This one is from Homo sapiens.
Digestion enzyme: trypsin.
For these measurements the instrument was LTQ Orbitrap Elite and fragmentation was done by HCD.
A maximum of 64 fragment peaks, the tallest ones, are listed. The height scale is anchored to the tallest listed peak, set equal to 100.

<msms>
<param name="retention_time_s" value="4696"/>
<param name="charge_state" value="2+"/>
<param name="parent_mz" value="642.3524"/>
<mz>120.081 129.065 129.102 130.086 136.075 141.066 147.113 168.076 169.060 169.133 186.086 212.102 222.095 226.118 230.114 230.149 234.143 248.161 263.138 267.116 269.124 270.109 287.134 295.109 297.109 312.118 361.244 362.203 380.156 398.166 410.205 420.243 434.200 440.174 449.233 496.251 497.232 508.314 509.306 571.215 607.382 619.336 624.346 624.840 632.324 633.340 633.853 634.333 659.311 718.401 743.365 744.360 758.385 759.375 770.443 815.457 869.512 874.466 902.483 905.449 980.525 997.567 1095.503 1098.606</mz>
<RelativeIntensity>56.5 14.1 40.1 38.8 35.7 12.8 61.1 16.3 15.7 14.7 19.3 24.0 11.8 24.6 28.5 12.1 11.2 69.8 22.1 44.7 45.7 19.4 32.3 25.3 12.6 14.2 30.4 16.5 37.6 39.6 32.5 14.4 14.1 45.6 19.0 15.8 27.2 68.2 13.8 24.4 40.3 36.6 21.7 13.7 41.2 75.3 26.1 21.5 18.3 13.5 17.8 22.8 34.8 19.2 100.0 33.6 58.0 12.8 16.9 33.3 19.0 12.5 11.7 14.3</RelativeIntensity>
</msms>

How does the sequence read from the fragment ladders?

The precursor sits at m/z 642.3524 with charge 2+, so the neutral mass is 1282.690 Da.

Beginning at water plus a proton (19.018), read the y ions from the C-terminus:
y1 147.113: +128.095 = K
y2 248.161: +101.048 = T
y3 361.244: +113.083 = L/I
y4 508.314: +147.070 = F
y5 607.382: +99.068 = V
y6 770.443: +163.061 = Y
y7 869.512: +99.069 = V
y8 997.567: +128.055 = Q
y9 1098.606: +101.039 = T
From the final y ion to the whole peptide (MH+): 185.09 = a gap consistent with A + N, or G + Q

b series, reading in from the N-terminus, initial value a proton (1.007):
b2 186.086: +185.079 = a gap consistent with A + N, or G + Q
b3 287.134: +101.048 = T

Putting the steps together: [185.079]TQVYVFLTK. This is not a full sequence. Read L as L or I.

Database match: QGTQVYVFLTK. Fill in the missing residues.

QG accounts for the 185.079 gap (calc. 185.080).
The whole peptide comes to 1282.692 Da, against 1282.690 measured.

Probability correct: 99%
Fragment ions: 120.081: immonium F; 129.102: y1-H2O; 130.086: y1-NH3; 136.075: immonium Y; 147.113: y1; 168.076: b2-H2O; 169.060: b2-NH3; 186.086: b2; 212.102: int. TQ-H2O; 230.114: int. TQ; 230.149: y2-H2O; 248.161: y2; 263.138: int. VY; 269.124: b3-H2O; 270.109: b3-NH3; 287.134: b3; 361.244: y3; 398.166: b4-NH3; 410.205: int. YVF; 496.251: b5-H2O; 497.232: b5-NH3; 508.314: y4; 607.382: y5; 633.340: parent-H2O^2+; 659.311: b6-H2O; 758.385: b7-H2O; 759.375: b7-NH3; 770.443: y6; 869.512: y7; 905.449: b8-H2O; 997.567: y8; 1098.606: y9